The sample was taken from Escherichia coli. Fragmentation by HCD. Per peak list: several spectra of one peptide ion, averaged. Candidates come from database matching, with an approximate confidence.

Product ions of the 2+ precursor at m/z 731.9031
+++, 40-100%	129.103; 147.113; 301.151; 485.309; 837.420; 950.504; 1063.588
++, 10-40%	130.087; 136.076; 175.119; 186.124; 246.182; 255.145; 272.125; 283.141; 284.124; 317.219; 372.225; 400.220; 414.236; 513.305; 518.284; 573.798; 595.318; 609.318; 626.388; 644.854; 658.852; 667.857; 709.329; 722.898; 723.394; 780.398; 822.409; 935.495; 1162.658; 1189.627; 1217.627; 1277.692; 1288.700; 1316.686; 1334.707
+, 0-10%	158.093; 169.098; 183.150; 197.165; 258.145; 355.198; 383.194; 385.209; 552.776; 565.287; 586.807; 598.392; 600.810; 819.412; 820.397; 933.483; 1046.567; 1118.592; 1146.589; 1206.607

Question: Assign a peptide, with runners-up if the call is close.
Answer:
1. KGDVIIGANQQAVK plus a sodium ion in place of a proton (+21.982 Da), site not determined | 0.99

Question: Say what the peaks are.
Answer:
mz,ion
169.098,y1
186.124,b2
272.125,int. GDV
283.141,b3-H2O
284.124,b3-NH3
301.151,b3
372.225,a4
383.194,b4-NH3
385.209,int. GDVI
400.220,b4
485.309,a5
513.305,b5
595.318,y5
598.392,a6
626.388,b6
658.852,y13-H2O++
667.857,y13++
722.898,prec-H2O++
723.394,prec-NH3++
780.398,y7
820.397,y8-NH3
837.420,y8
933.483,y9-NH3
950.504,y9
1046.567,y10-NH3
1063.588,y10
1162.658,y11
1277.692,y12
1316.686,y13-H2O
1334.707,y13

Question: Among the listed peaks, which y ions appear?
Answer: y1, y5, y7, y8, y9, y10, y11, y12 and y13.

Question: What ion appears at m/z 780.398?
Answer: Ion y7 is the peak at m/z 780.398: the last 7 residues (ANQQAVK), charge 1+.

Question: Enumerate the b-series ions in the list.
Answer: b2, b3, b4, b5 and b6.

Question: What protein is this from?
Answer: Periplasmic serine endoprotease DegP (degP, P0C0V0), residues 429 to 442.